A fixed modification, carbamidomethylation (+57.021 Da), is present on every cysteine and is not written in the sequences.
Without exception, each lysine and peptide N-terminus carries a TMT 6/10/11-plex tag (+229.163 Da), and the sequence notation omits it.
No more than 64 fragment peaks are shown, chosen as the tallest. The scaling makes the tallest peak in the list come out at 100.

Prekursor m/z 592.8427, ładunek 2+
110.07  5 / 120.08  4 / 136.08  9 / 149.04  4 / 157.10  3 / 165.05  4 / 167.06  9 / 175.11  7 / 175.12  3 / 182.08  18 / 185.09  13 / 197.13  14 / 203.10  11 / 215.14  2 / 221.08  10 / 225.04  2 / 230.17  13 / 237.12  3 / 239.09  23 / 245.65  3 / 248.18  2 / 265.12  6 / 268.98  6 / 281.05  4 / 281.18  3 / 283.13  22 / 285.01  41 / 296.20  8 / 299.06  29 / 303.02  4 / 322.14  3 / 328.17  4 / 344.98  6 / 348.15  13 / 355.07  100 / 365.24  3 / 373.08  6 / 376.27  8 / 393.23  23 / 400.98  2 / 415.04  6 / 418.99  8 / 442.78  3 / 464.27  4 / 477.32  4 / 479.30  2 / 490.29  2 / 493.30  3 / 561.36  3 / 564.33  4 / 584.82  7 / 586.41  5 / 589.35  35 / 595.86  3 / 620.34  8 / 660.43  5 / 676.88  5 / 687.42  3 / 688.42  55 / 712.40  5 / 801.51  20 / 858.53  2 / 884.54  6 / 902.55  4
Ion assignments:
mz,ion
136.08,Y immonium
182.08,y1
230.17,whole tag
265.12,y2-H2O
283.13,y2
296.20,PVV internal
365.24,a1
393.23,b1
490.29,b2
561.36,a3
589.35,b3
660.43,a4
688.42,b4
801.51,b5
884.54,b6-H2O
902.55,b6
Proposed peptide: YPVVLTTY
Reliability: confident
Modified residues: only the fixed ones | Elemental formula: C55[13C]4H90N9[15N]O15 | Calculated monoisotopic mass: 1183.6692 Da | Error: +1.4 ppm | Share of listed intensity explained: 35% | Backbone bonds with an ion: 7 of 7 | Neutral mass: 1183.671 Da | Termini: one end was not made by the enzyme | Residues whose order the peaks leave open: none

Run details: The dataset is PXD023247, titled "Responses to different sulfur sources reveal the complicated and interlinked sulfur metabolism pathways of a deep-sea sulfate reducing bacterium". Sampled organism(s): Oceanidesulfovibrio marinus. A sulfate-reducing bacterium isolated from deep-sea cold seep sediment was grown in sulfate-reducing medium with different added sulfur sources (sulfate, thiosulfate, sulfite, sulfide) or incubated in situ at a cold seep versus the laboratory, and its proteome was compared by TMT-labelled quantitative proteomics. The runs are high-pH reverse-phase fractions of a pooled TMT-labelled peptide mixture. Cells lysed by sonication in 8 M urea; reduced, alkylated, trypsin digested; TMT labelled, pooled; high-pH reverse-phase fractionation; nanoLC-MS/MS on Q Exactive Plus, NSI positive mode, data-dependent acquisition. Recorded for this sample: run type: fraction series; strain: CS1; material: cells. Protease: trypsin. Tandem mass spectra were obtained on Q Exactive Plus by means of HCD fragmentation.